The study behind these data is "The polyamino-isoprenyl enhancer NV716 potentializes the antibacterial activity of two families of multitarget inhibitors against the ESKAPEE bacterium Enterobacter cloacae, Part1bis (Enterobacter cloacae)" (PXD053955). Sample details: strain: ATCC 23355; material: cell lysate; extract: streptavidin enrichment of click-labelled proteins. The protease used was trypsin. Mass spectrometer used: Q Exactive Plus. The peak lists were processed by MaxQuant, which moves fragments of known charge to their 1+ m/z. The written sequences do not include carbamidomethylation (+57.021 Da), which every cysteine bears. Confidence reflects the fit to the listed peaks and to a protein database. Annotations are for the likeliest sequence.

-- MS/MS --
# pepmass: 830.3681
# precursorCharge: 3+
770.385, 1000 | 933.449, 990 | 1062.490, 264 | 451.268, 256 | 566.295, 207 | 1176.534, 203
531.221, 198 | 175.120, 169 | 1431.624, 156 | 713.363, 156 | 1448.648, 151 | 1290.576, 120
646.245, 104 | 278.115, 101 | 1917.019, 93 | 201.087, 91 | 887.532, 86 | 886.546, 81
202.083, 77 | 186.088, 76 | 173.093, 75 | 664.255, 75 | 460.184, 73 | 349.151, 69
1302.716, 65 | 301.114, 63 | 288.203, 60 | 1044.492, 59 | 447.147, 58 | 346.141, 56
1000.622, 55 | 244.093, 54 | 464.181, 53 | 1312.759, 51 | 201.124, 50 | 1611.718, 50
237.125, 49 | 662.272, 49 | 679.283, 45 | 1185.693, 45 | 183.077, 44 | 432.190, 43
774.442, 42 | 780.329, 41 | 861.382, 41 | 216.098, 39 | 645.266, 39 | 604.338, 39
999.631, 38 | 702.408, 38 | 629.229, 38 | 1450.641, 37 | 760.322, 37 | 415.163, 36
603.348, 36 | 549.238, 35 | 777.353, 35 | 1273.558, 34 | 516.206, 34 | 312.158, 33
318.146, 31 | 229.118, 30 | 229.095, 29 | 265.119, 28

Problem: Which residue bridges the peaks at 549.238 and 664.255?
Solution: Difference 115.017, in line with aspartate (D) (residue mass 115.027).

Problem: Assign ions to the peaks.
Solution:
- y6+, 770.385
- y7+, 933.449
- y8+, 1062.490
- y3+, 451.268
- y4+, 566.295
- y9+, 1176.534
- b5-H2O+, 531.221
- y1+, 175.120
- y12-NH3+, 1431.624
- y5+, 713.363
- y12+, 1448.648
- y10+, 1290.576
- b6-H2O+, 646.245
- int. YN, 278.115
- b2+, 201.087
- int. NA, 186.088
- a2+, 173.093
- b6+, 664.255
- b4-H2O+, 460.184
- int. AYN, 349.151
- int. NAD, 301.114
- y2+, 288.203
- y8-H2O+, 1044.492
- b3-H2O+, 346.141
- int. NE, 244.093
- int. YNAD, 464.181
- int. DI-CO, 201.124
- y13+, 1611.718
- int. TY-CO, 237.125
- b2-H2O+, 183.077
- int. TN, 216.098
- b7-NH3+, 760.322
- b5+, 549.238
- y10-NH3+, 1273.558
- int. DI, 229.118
- int. NN, 229.095
- int. TY, 265.119

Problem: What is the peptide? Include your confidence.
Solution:
#1 EAYNADITYGTNNEYGFDYLR: 99%

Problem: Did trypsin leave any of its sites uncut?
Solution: Zero missed sites.

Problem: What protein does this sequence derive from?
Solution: Protein translocase subunit SecA (secA, A0A6S5JML9), residues 168 to 188.